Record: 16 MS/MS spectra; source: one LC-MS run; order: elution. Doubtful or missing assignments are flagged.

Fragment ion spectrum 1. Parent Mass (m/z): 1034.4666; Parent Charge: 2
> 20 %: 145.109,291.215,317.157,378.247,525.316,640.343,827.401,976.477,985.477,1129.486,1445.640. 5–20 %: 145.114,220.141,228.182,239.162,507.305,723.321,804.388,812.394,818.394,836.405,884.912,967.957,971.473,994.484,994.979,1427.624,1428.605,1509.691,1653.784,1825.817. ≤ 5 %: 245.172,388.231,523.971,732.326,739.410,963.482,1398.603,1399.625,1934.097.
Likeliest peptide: [iTRAQ4plex]-GN[Deamidated]GS[Phospho]GGSRENSTVDFSK[iTRAQ4plex]
ID confidence: 90%
Fragment annotation:
145.109: intact tag
291.215: y_1
317.157: b_2
378.247: y_2
507.305: y_3-H2O
525.316: y_3
640.343: y_4
723.321: b_14-H3PO4^2
739.410: y_5
827.401: y_15-H3PO4^2
884.912: y_16-H3PO4^2
985.477: p-H3PO4^2
1445.640: b_14-H3PO4
1653.784: y_15-H3PO4

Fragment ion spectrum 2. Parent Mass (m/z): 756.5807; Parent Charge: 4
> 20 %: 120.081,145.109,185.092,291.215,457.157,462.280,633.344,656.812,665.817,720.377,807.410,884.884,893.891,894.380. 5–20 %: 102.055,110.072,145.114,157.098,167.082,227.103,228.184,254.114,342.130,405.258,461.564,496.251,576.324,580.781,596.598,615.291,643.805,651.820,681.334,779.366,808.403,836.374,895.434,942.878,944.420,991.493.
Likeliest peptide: [iTRAQ4plex]-TSGSGFHREGS[Phospho]TPEDDFPSSSGNGNK[iTRAQ4plex] at M+1
ID confidence: 70%
Could also be: [iTRAQ4plex]-TSGSGFHREGST[Phospho]PEDDFPSSSGNGNK[iTRAQ4plex] at M+1 25%
Fragment annotation, assuming the first:
102.055: E immonium
110.072: H immonium
120.081: F immonium
145.109: intact tag
157.098: int(PS-CO)
167.082: int(PS-H2O)
185.092: int(PS)
227.103: int(PE)
291.215: y_1
342.130: int(PED)
405.258: y_2
457.157: int(PEDD)
462.280: y_3
496.251: y_9^2
576.324: y_4
580.781: b_10^2
615.291: b_11-H3PO4^2
633.344: y_5
665.817: b_12-H3PO4^2
681.334: b_6
720.377: y_6
807.410: y_7
836.374: b_15-H3PO4^2
893.891: b_16-H3PO4^2
942.878: b_16^2
991.493: y_9

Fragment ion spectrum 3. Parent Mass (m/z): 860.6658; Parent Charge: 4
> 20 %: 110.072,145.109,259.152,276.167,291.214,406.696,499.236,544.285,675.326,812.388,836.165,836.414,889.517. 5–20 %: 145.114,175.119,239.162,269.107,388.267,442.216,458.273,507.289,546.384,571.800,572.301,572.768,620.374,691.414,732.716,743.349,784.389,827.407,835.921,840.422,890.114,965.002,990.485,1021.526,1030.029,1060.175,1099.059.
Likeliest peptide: [iTRAQ4plex]-NLGDMHANFHNSQTEQTRRS[Phospho]PTALSEK[iTRAQ4plex] at M+2
ID confidence: 70%
Could also be: [iTRAQ4plex]-NLGDMHANFHNS[Phospho]QTEQTRRSPTALSEK[iTRAQ4plex] at M+2 10%; [iTRAQ4plex]-NLGDMHANFHNSQTEQT[Phospho]RRSPTALSEK[iTRAQ4plex] at M+2 5%; [iTRAQ4plex]-NLGDMHANFHNSQT[Phospho]EQTRRSPTALSEK[iTRAQ4plex] at M+2 5%
Fragment annotation, assuming the first:
110.072: H immonium
145.109: intact tag
259.152: b_1
269.107: int(MH)
291.214: y_1
406.696: b_6^2
442.216: b_7^2
499.236: b_8^2
507.289: y_3
544.285: b_4
572.768: b_9^2
620.374: y_4
675.326: b_5
691.414: y_5
784.389: a_6
812.388: b_6
889.517: y_7
1030.029: y_17-H3PO4^2

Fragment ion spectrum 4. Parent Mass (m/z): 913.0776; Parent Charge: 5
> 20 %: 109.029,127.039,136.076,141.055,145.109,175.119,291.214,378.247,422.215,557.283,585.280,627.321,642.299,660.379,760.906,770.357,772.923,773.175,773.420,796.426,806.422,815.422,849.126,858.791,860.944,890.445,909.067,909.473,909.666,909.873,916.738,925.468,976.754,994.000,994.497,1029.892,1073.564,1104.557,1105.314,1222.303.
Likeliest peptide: [iTRAQ4plex]-GYGYGQGAGTLSTDK[iTRAQ4plex]GESLGIK[iTRAQ4plex]HEEAPGHRPTTNPNASK[iTRAQ4plex] at M+2
ID confidence: 90%
Fragment annotation:
136.076: Y immonium
145.109: intact tag
291.214: y_1
378.247: y_2
422.215: b_3
557.283: a_4
585.280: b_4
642.299: b_5
660.379: y_5
760.906: y_13^2
770.357: b_6
796.426: y_14^2
860.944: y_15^2
909.067: p-H2O^5
925.468: y_16^2
994.000: y_17^2
994.497: y_17^2 isotope
1029.892: y_25^3
1073.564: y_9

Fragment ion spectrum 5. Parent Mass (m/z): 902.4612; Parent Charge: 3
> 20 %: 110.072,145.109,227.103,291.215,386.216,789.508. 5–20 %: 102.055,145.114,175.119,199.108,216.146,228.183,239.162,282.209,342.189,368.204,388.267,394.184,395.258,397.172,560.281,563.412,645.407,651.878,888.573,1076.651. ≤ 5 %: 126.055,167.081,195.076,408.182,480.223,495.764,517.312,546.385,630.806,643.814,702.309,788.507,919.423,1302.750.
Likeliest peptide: [iTRAQ4plex]-ATS[Phospho]PPHLDGTSNPESTVPEK[iTRAQ4plex]K[iTRAQ4plex] at M+1
ID confidence: 80%
Could also be: [iTRAQ4plex]-AT[Phospho]SPPHLDGTSNPESTVPEK[iTRAQ4plex]K[iTRAQ4plex] at M+1 5%
Fragment annotation, assuming the first:
102.055: E immonium
110.072: H immonium
145.109: intact tag
199.108: int(PE-CO)
216.146: b_1
227.103: int(PE)
282.209: y_2^2
291.215: y_1
386.216: b_3-H3PO4
395.258: y_4^2
408.182: b_6^2
546.385: y_2-NH3
560.281: int(PPHLD)
563.412: y_2
651.878: y_9^2
789.508: y_4
888.573: y_5
1076.651: y_7
1302.750: y_9

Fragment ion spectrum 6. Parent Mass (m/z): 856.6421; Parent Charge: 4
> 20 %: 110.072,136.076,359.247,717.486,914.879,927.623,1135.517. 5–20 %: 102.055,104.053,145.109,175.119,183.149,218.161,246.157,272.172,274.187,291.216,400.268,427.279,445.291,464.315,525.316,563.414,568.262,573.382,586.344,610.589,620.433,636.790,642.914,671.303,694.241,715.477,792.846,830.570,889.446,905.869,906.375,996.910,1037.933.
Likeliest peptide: [iTRAQ4plex]-GRLDSSEMDHS[Phospho]ENEDYTMSSPLPGK[iTRAQ4plex]K[iTRAQ4plex] at M+1
ID confidence: 98%
Fragment annotation:
102.055: E immonium
104.053: M immonium
110.072: H immonium
136.076: Y immonium
145.109: intact tag
274.187: y_1-NH3
291.216: y_1
359.247: y_4^2
427.279: int(PGK[iTRAQ4plex])
464.315: y_6^2
563.414: y_2
568.262: b_9^2
586.344: b_4
620.433: y_3
636.790: b_10^2
642.914: b_15^3
671.303: b_11-H3PO4^2
717.486: y_4
792.846: b_13-H3PO4^2
830.570: y_5
889.446: b_7
914.879: b_15-H3PO4^2
927.623: y_6
1135.517: b_9

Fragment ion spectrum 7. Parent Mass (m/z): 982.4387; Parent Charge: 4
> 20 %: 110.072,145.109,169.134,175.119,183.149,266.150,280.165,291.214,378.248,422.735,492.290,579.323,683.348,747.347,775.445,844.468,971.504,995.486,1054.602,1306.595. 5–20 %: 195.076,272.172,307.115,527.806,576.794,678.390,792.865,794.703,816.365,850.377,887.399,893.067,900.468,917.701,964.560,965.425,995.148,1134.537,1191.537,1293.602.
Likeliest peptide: [iTRAQ4plex]-M[Oxidation]ESLGS[Phospho]PRTEEDRENTQIDDTEPLS[Phospho]PVSNSK[iTRAQ4plex] at M+1
ID confidence: 50%
Could also be: [iTRAQ4plex]-M[Oxidation]ES[Phospho]LGSPRTEEDRENTQIDDTEPLS[Phospho]PVSNSK[iTRAQ4plex] at M+1 20%; [iTRAQ4plex]-M[Oxidation]ESLGS[Phospho]PRTEEDREN[Deamidated]TQIDDTEPLS[Phospho]PVSNSK[iTRAQ4plex] 5%
Fragment annotation, assuming the first:
145.109: intact tag
291.214: y_1
378.248: y_2
422.735: y_7-H3PO4^2
492.290: y_3
527.806: y_9-H3PO4^2
576.794: y_9^2
579.323: y_4
678.390: y_5
747.347: b_6-H3PO4
775.445: y_6
844.468: y_7-H3PO4
1054.602: y_9-H3PO4

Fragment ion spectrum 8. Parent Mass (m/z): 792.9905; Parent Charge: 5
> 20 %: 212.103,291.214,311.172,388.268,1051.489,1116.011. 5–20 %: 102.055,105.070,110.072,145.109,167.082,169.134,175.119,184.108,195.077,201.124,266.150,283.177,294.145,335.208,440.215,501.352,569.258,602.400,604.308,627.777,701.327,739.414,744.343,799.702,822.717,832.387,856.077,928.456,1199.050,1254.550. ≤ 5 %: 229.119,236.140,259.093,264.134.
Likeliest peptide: [iTRAQ4plex]-GHREEEQEDLTK[iTRAQ4plex]DMDEPS[Phospho]PVPNVEEVTLPK[iTRAQ4plex] at M+1
ID confidence: 80%
Could also be: [iTRAQ4plex]-GHREEEQEDLTK[iTRAQ4plex]DMDEPS[Phospho]PVPN[Deamidated]VEEVTLPK[iTRAQ4plex] 5%
Fragment annotation, assuming the first:
102.055: E immonium
110.072: H immonium
145.109: intact tag
184.108: int(PN-CO)
201.124: int(VT)
212.103: int(PN)
229.119: int(DL)
259.093: int(EE)
291.214: y_1
311.172: int(VPN)
388.268: y_2
440.215: int(PNVE)
501.352: y_3
569.258: int(PNVEE)
602.400: y_4
627.777: b_9^2
701.327: b_15^3
744.343: b_16^3
928.456: b_13^2
1051.489: b_15^2
1116.011: b_16^2
1199.050: b_18-H3PO4^2
1254.550: b_9

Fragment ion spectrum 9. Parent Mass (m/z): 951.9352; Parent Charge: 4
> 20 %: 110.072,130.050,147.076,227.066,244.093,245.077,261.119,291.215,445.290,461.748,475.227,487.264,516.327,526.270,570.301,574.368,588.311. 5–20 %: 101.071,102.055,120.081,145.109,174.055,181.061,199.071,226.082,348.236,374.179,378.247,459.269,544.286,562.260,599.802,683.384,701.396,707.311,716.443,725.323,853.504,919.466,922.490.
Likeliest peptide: [iTRAQ4plex]-SQDSYPVS[Phospho]PRPFSS[Phospho]PSMSPSHGMSIHSLAPGK[iTRAQ4plex] at M+1
ID confidence: 20%
Could also be: [iTRAQ4plex]-SQDSYPVS[Phospho]PRPFSSPSMS[Phospho]PSHGMSIHSLAPGK[iTRAQ4plex] at M+1 20%; [iTRAQ4plex]-SQDSYPVS[Phospho]PRPFSSPSMSPSHGMS[Phospho]IHSLAPGK[iTRAQ4plex] at M+1 5%; [iTRAQ4plex]-SQDSYPVS[Phospho]PRPFSSPSMSPS[Phospho]HGMSIHSLAPGK[iTRAQ4plex] at M+1 5%
Fragment annotation, assuming the first:
101.071: Q immonium
110.072: H immonium
120.081: F immonium
145.109: intact tag
291.215: y_1
348.236: y_2
445.290: y_3
475.227: b_3
516.327: y_4
562.260: b_4
707.311: b_5-H2O
716.443: y_6
725.323: b_5
853.504: y_7

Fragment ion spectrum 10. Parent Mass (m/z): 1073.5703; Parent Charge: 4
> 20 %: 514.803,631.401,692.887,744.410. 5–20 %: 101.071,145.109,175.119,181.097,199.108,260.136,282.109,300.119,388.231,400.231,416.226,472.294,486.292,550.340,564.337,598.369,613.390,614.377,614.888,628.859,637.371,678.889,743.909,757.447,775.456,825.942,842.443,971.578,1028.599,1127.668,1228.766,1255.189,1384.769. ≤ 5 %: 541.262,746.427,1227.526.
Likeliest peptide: [iTRAQ4plex]-DGVSK[iTRAQ4plex]PVGVEQPSDPTVQDALLDQMS[Phospho]PK[iTRAQ4plex]LDPSK[iTRAQ4plex]R at M+1
ID confidence: 80%
Could also be: [iTRAQ4plex]-DGVSK[iTRAQ4plex]PVGVEQPSDPT[Phospho]VQDALLDQMSPK[iTRAQ4plex]LDPSK[iTRAQ4plex]R at M+1 5%
Fragment annotation, assuming the first:
101.071: Q immonium
145.109: intact tag
175.119: y_1
181.097: int(PT-H2O)
199.108: int(PT)
260.136: b_1
282.109: int(PSD-H2O)
300.119: int(PSD)
388.231: b_5^2
416.226: b_3
486.292: b_7^2
514.803: b_8^2
541.262: int(PTVQD)
564.337: b_9^2
598.369: int(PK[iTRAQ4plex]LD)
613.390: y_4-H2O
614.377: y_4-NH3
614.888: y_8^2
628.859: b_10^2
631.401: y_4
692.887: b_11^2
746.427: y_5
757.447: b_5-H2O
775.456: b_5
842.443: b_14^2
971.578: b_7
1028.599: b_8
1127.668: b_9
1228.766: y_8
1255.189: y_20-H3PO4^2
1384.769: b_11

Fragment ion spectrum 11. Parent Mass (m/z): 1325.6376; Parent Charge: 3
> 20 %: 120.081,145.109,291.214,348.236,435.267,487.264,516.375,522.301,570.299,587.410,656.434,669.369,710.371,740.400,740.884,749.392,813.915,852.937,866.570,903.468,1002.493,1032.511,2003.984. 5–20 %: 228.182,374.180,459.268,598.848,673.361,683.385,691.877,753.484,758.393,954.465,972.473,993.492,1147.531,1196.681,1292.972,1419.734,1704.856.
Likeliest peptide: [iTRAQ4plex]-VK[iTRAQ4plex]AS[Phospho]PITNDGEDEFVPSDGLDK[iTRAQ4plex]DEYAFSSGK[iTRAQ4plex] at M+1
ID confidence: 95%
Fragment annotation:
120.081: F immonium
145.109: intact tag
291.214: y_1
348.236: y_2
435.267: y_3
516.375: b_2
522.301: y_4
587.410: b_3
598.848: b_9-H3PO4^2
656.434: b_4-H3PO4
669.369: y_5
691.877: b_11-H3PO4^2
710.371: y_10^2
740.400: y_6
749.392: b_12-H3PO4^2
753.484: b_5-H3PO4
813.915: b_13-H3PO4^2
852.937: y_13^2
866.570: b_6-H3PO4
903.468: y_7
993.492: y_16-H2O^2
1002.493: y_16^2
1032.511: y_8
1147.531: y_9
1196.681: b_9-H3PO4
1419.734: y_10
1704.856: y_13
2003.984: y_16

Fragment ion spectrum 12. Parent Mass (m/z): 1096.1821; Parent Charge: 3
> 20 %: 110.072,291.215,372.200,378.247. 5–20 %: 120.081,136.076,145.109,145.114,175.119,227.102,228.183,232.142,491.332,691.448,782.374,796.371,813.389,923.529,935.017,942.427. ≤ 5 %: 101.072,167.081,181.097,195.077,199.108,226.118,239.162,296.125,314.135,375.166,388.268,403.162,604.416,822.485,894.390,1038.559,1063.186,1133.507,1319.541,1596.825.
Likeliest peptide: [iTRAQ4plex]-SGT[Phospho]PTQDEMMDK[iTRAQ4plex]PTSSSVDTMSLLSK[iTRAQ4plex] at M+1
ID confidence: 95%
Fragment annotation:
101.072: Q immonium
145.109: intact tag
181.097: int(PT-H2O)
199.108: int(PT)
232.142: b_1
291.215: y_1
372.200: b_3-H3PO4
378.247: y_2
491.332: y_3
604.416: y_4
691.448: y_5
796.371: b_12-H3PO4^2
813.389: b_7-H3PO4
822.485: y_6
923.529: y_7
935.017: y_15^2
942.427: b_8-H3PO4
1038.559: y_8
1063.186: p-H3PO4^3
1319.541: b_11-H3PO4
1596.825: y_14

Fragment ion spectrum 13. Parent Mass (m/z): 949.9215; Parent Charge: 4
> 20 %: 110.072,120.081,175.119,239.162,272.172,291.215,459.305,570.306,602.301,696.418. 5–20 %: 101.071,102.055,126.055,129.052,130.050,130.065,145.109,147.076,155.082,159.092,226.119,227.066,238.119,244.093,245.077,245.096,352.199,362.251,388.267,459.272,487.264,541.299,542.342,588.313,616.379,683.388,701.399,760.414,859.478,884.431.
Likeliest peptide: [iTRAQ4plex]-GREDPGQVSSFFNSEEAES[Phospho]GEDEDIVGPM[Oxidation]PAK[iTRAQ4plex] at M+2
ID confidence: 30%
Could also be: [iTRAQ4plex]-GREDPGQVSSFFNS[Phospho]EEAESGEDEDIVGPM[Oxidation]PAK[iTRAQ4plex] at M+2 20%; [iTRAQ4plex]-GREDPGQVS[Phospho]SFFNSEEAESGEDEDIVGPM[Oxidation]PAK[iTRAQ4plex] at M+2 15%; [iTRAQ4plex]-GREDPGQVSS[Phospho]FFNSEEAESGEDEDIVGPM[Oxidation]PAK[iTRAQ4plex] at M+2 15%
Fragment annotation, assuming the first:
101.071: Q immonium
102.055: E immonium
120.081: F immonium
145.109: intact tag
291.215: y_1
352.199: y_5^2
362.251: y_2
459.305: y_3
542.342: y_4-CH4SO
602.301: b_4
696.418: y_6-CH4SO
760.414: y_6
859.478: y_7
884.431: b_7

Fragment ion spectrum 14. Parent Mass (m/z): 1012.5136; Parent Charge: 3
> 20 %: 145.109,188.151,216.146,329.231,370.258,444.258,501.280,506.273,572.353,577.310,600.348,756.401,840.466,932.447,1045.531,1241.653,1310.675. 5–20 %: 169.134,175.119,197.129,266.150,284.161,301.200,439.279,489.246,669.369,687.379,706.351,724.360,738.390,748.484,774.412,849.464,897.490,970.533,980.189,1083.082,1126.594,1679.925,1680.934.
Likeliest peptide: [iTRAQ4plex]-ALN[Deamidated]GVS[Phospho]SPVSSNPK[iTRAQ4plex]SPVLPEEAPFSR
ID confidence: 90%
Fragment annotation:
145.109: intact tag
169.134: int(PV-CO)
175.119: y_1
188.151: a_1
197.129: int(PV)
216.146: b_1
266.150: int(SPV-H2O)
284.161: int(SPV)
329.231: b_2
370.258: int(PK[iTRAQ4plex])
444.258: b_3
489.246: y_4-NH3
501.280: b_4
506.273: y_4
572.353: a_5
577.310: y_5
600.348: b_5
669.369: b_6-H3PO4
706.351: y_6
756.401: b_7-H3PO4
840.466: y_14-H2O^2
849.464: y_14^2
897.490: b_16-H3PO4^2
932.447: y_8
1045.531: y_9
1083.082: y_19-NH3^2
1126.594: b_11-H3PO4
1241.653: y_11
1310.675: y_12-H2O
1679.925: y_14-H2O
1680.934: y_14-H2O isotope

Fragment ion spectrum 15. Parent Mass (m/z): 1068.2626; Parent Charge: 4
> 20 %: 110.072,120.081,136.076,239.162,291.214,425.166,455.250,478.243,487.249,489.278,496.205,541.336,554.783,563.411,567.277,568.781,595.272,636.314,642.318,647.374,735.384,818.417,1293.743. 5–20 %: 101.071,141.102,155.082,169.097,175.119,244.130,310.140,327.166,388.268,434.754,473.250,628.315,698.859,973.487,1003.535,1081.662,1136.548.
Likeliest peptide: [iTRAQ4plex]-GTSVM[Oxidation]VTHYFLPPDDAVQS[Phospho]DDDSGTVPDYNQLK[iTRAQ4plex]K[iTRAQ4plex] at M+2
ID confidence: 35%
Could also be: [iTRAQ4plex]-GTSVM[Oxidation]VTHYFLPPDDAVQSDDDS[Phospho]GTVPDYNQLK[iTRAQ4plex]K[iTRAQ4plex] at M+2 35%; [iTRAQ4plex]-GTSVM[Oxidation]VTHYFLPPDDAVQSDDDSGT[Phospho]VPDYNQLK[iTRAQ4plex]K[iTRAQ4plex] at M+2 15%
Fragment annotation, assuming the first:
101.071: Q immonium
110.072: H immonium
120.081: F immonium
136.076: Y immonium
291.214: y_1
310.140: int(PPD)
425.166: int(PPDD)
478.243: b_8-H2O^2
487.249: b_8^2
489.278: b_4
496.205: int(PPDDA)
541.336: y_6^2
563.411: y_2
568.781: b_9^2
595.272: int(PPDDAV)
636.314: b_5
642.318: b_10^2
647.374: y_8^2
698.859: b_11^2
735.384: b_6
818.417: b_7-H2O
973.487: b_8
1081.662: y_6
1136.548: b_9
1293.743: y_8

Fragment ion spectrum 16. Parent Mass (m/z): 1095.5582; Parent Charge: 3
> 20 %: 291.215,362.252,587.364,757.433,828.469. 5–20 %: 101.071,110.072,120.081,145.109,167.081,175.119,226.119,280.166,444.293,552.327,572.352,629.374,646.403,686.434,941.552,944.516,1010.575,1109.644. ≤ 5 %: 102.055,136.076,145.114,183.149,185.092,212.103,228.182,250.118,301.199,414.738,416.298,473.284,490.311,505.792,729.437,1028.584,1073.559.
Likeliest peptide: [iTRAQ4plex]-LSVQGQAISVVGSQSTM[Oxidation]S[Phospho]PLEEEVPQAK[iTRAQ4plex] at M+1
ID confidence: 60%
Could also be: [iTRAQ4plex]-LSVQGQAISVVGSQS[Phospho]TM[Oxidation]SPLEEEVPQAK[iTRAQ4plex] at M+1 10%; [iTRAQ4plex]-LSVQGQAISVVGS[Phospho]QSTM[Oxidation]SPLEEEVPQAK[iTRAQ4plex] at M+1 10%; [iTRAQ4plex]-LSVQGQAISVVGSQST[Phospho]M[Oxidation]SPLEEEVPQAK[iTRAQ4plex] at M+1 10%
Fragment annotation, assuming the first:
101.071: Q immonium
102.055: E immonium
145.109: intact tag
226.119: int(PQ)
291.215: y_1
362.252: y_2
416.298: a_3
444.293: b_3
473.284: y_3-NH3
490.311: y_3
572.352: b_4
587.364: y_4
629.374: b_5
686.434: y_5
729.437: a_6
757.433: b_6
828.469: b_7
941.552: b_8
944.516: y_7
1010.575: b_9-H2O
1028.584: b_9
1073.559: y_8
1109.644: b_10-H2O

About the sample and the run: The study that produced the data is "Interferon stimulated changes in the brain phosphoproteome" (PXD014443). The sample is from Mus musculus. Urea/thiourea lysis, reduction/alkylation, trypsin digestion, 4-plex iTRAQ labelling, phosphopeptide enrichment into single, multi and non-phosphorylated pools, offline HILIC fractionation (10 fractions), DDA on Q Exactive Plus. Conditions of this sample: material: primary astrocytes; extract: singly phosphorylated peptides; fraction: 2. Cleaved with trypsin.